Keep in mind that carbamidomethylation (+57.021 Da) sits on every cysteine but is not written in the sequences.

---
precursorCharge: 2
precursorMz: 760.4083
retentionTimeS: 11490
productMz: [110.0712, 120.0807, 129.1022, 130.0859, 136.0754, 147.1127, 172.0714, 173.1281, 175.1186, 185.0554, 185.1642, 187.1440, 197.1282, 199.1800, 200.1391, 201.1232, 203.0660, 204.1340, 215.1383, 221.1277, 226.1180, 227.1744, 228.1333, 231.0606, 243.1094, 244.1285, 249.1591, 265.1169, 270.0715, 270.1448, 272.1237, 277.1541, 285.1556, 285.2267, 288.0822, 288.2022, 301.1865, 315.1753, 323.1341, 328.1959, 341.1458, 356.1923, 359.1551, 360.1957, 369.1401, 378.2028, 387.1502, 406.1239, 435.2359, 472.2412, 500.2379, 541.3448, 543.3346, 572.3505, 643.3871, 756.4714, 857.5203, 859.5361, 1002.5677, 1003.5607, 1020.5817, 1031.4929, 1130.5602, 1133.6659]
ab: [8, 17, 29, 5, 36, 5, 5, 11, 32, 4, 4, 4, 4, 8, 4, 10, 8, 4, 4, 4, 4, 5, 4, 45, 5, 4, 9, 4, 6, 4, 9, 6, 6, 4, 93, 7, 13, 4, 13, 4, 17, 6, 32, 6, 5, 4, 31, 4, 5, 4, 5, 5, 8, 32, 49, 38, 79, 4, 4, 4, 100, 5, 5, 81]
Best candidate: DDGVLYTIAGNLLR (very strong)
Molecular formula: C67H110N18O22
Mass error: -1.4 ppm
Share of listed intensity explained: 79%
Bonds covered: 10 of 13
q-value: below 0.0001
Observed mass: 1518.802 Da
Explained peaks: y(1) 175.1186 | y(2) 288.2022 | y(5) 572.3505 | y(6) 643.3871 | y(7) 756.4714 | y(8) 857.5203 | y(9) 1020.5817 | y(10) 1133.6659 | b(2) 231.0606 | b(3) 288.0822 | b(4) 387.1502 | b(5) 500.2379 | y(9)-H2O 1002.5677 | y(9)-NH3 1003.5607 | b(3)-H2O 270.0715 | b(4)-H2O 369.1401 | a(2) 203.0660 | a(4) 359.1551 | a(5) 472.2412 | int(GN) 172.0714 | int(TI-CO) 187.1440 | int(TI-H2O) 197.1282 | int(LL-CO) 199.1800 | int(NL-CO) 200.1391 | int(TI) 215.1383 | int(LL) 227.1744 | int(NL) 228.1333 | int(AGN) 243.1094 | int(LY-CO) 249.1591 | int(YT) 265.1169 | int(DGV) 272.1237 | int(LY) 277.1541 | int(GNL) 285.1556 | int(IAGN) 356.1923 | int(LYT) 378.2028 | Y immonium 136.0754

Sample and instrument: Origin (species): Schistosoma mansoni. Recorded for this sample: material: male posterior third (back end); time: adult, 45 days after mouse infection; sex: male. The protease used was trypsin.